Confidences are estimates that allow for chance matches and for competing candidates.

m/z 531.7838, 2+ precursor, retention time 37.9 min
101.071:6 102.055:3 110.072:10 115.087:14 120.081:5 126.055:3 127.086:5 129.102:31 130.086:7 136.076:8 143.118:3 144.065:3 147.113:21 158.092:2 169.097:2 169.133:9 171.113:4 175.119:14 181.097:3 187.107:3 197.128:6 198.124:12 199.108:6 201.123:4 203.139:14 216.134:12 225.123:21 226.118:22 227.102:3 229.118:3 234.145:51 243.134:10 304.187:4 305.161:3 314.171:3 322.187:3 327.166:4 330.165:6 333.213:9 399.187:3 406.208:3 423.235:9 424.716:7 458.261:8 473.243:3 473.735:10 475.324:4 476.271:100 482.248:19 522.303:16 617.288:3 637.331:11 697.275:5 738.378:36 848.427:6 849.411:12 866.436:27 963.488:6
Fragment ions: y1 +R = 175.119, y2 +F = 322.187, y3 +T = 423.235, y4 +V = 522.303, y5 +D = 637.331, y6 +T = 738.378, y7 +Q = 866.436, y8 +P = 963.488, y8²⁺ = 482.248, b2 +VP = 197.128, y1-NH3 = 158.092, y2-NH3 = 305.161, y3-NH3 = 406.208, y7-H2O = 848.427, y7-NH3 = 849.411, y7-H2O²⁺ = 424.716, y8-H2O²⁺ = 473.243, y8-NH3²⁺ = 473.735, a2 = 169.133, PQT internal = 327.166, imm Q = 101.071, imm F = 120.081
Assignment: VPQTDVTFR, very strong
PTMs: none
Precursor error: +2.3 ppm
Share of listed intensity explained: 34%
Bonds covered: 8 of 8
From protein: Apolipoprotein B (APOB, A0A3Q2HRX3)
Taxon: Equus caballus
Measured neutral mass: 1061.553 Da

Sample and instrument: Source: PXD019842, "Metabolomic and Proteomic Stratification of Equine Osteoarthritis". Origin (species): Equus caballus. Digestion was done with trypsin. For these measurements the instrument was Q Exactive.